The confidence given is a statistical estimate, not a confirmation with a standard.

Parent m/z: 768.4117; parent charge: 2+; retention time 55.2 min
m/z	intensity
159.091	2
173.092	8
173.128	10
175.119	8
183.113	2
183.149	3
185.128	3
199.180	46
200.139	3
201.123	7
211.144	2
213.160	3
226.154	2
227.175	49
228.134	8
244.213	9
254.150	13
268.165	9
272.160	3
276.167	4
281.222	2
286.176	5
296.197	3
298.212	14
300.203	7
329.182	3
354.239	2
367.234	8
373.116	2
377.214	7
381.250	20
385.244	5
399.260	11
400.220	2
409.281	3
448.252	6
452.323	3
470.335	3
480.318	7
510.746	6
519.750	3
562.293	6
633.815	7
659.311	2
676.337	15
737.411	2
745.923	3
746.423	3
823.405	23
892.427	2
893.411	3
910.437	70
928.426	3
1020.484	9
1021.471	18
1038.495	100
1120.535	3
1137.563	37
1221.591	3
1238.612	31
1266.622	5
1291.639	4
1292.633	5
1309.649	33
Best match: LLATVQSFNNATTR
Certainty: near certain, 99%
Mods: none | Elemental formula: C66H110N20O22 | Monoisotopic mass: 1534.8104 Da | Precursor mass error: -1.0 ppm | Matched intensity: 89% | Cleavages seen: 12 of 13 | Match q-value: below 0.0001 | Protein: tyrosine--tRNA ligase (EHI_009240, C4LZ12) | Position in protein: 356-369 | Organism: Entamoeba histolytica | Neutral mass: 1534.809 Da
Matched peaks:
- 173.092: int(AT)
- 173.128: int(TV-CO)
- 175.119: y1
- 183.113: int(TV-H2O)
- 185.128: int(LA)
- 199.180: a2
- 200.139: int(VQ-CO)
- 201.123: int(TV)
- 227.175: b2
- 228.134: int(VQ)
- 254.150: int(ATV-H2O)
- 268.165: int(LAT-H2O)
- 272.160: int(ATV)
- 276.167: y2
- 286.176: int(LAT)
- 298.212: b3
- 329.182: int(TVQ)
- 377.214: y3
- 381.250: b4-H2O
- 385.244: int(LATV)
- 399.260: b4
- 400.220: int(ATVQ)
- 448.252: y4
- 480.318: b5-H2O
- 510.746: y9-H2O++
- 519.750: y9++
- 562.293: y5
- 659.311: y6-NH3
- 676.337: y6
- 823.405: y7
- 892.427: y8-H2O
- 893.411: y8-NH3
- 910.437: y8
- 1020.484: y9-H2O
- 1021.471: y9-NH3
- 1038.495: y9
- 1120.535: y10-NH3
- 1137.563: y10
- 1221.591: y11-NH3
- 1238.612: y11
- 1291.639: y12-H2O
- 1292.633: y12-NH3
- 1309.649: y12

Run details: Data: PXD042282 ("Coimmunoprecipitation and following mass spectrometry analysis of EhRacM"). This sample is of Entamoeba histolytica HM-1:IMSS origin. Recorded for this sample: strain: HM-1:IMSS; material: trophozoites; genotype: empty vector (pEhEx-HA mock); treatment: DSP crosslinking; medium: BIS medium; extract: anti-HA co-immunoprecipitation eluate. Digestion was done with trypsin. Measurements were performed with Orbitrap Fusion Lumos as the instrument.